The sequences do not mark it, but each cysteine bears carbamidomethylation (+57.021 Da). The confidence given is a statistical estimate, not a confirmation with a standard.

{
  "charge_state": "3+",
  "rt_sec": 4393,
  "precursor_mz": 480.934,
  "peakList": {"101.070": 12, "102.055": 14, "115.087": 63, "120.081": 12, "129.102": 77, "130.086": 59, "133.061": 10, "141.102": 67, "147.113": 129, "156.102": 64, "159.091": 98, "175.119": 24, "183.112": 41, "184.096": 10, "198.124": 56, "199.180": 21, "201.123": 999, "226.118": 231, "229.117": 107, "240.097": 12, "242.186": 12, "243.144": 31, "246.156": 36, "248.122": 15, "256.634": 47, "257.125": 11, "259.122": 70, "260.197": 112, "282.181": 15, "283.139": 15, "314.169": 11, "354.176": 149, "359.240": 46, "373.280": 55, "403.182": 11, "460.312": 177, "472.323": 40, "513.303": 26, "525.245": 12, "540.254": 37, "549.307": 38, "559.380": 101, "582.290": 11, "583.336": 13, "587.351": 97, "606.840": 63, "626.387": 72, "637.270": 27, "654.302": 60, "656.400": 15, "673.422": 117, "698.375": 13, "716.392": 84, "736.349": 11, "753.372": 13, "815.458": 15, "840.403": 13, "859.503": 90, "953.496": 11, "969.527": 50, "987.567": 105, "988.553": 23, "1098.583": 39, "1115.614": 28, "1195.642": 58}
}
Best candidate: DIPQQWNVSLLK
Match confidence: very high
Modified residues: none
Elemental formula: C66H105N17O19
Explained intensity: 73%
Bonds covered: 10 of 11
From protein: xanthine dehydrogenase (SMACR_04084, A0A8S8ZLZ7)
Protein positions: 1265-1276
Measured neutral mass: 1439.780 Da
Peak labels:
- y1, 147.113
- y2, 260.197
- y3, 373.280
- y4, 460.312
- y5, 559.380
- y6, 673.422
- y7, 859.503
- y8, 987.567
- y9, 1115.614
- y10(2+), 606.840
- b2, 229.117
- b5, 582.290
- y1-H2O, 129.102
- y1-NH3, 130.086
- y2-H2O, 242.186
- y6-NH3, 656.400
- y9-NH3, 1098.583
- y9-H2O(2+), 549.307
- y10-NH3, 1195.642
- a2, 201.123
- internal PQ-CO, 198.124
- internal PQ, 226.118
- internal QQ, 257.125
- internal PQQ, 354.176
- internal PQQW, 540.254
- internal PQQWN, 654.302
- internal PQQWNV, 753.372
- imm. Q, 101.070
- imm. W, 159.091

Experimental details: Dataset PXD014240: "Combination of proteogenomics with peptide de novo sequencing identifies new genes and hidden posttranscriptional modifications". In terms of species, the sample is from Sordaria macrospora. Experimental condition: strain: R19027 (wild type); genotype: wild type; genome: PRJNA391581; material: mycelium; time: 7 days; medium: BMM liquid medium; method: trypsin digestion, pH 8. Digestion was done with trypsin.